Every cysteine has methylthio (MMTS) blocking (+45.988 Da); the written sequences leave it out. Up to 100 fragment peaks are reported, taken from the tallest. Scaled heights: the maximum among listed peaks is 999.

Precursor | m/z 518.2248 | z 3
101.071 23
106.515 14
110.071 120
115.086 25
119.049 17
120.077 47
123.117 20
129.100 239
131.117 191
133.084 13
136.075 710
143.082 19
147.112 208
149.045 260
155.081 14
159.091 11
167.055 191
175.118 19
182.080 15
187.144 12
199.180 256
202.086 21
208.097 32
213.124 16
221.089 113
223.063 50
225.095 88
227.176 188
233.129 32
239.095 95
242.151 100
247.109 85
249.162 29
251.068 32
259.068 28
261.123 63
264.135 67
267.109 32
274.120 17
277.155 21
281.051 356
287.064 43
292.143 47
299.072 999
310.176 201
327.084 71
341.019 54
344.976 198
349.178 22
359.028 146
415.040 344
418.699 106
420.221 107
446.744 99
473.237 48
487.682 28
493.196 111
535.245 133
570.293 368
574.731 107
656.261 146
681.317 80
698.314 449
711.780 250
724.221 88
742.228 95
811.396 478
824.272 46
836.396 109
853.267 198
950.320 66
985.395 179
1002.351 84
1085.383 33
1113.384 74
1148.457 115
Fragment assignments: 136.075 imm(Y), 570.293 y4, 711.780 y10-NH3++, 147.112 y1, 310.176 y2, 985.395 y7, 656.261 y9++, 110.071 imm(H), 1148.457 y8, 493.196 y7++, 836.396 y6, 574.731 y8++, 418.699 y6++, 242.151 b2, 681.317 y5-H2O, 473.237 y3, 101.071 imm(Q)
Ranking:
- IQYYCHEPYYK (99%)
PTMs: only the fixed ones
Molecular formula: C73H97N15O19S2
Theoretical neutral mass: 1551.6527 Da
Cleavages seen: 8 of 10
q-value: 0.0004
Protein: Complement C1r subcomponent (C1R, P00736)
Location: 402-412
Neutral mass: 1551.653 Da

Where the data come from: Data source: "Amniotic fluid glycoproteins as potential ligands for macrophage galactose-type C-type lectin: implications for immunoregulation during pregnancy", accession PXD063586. The sample comes from Homo sapiens. Recorded for this sample: material: amniotic fluid. The enzyme used for digestion was trypsin. The mass spectrometer was Orbitrap Exploris 480.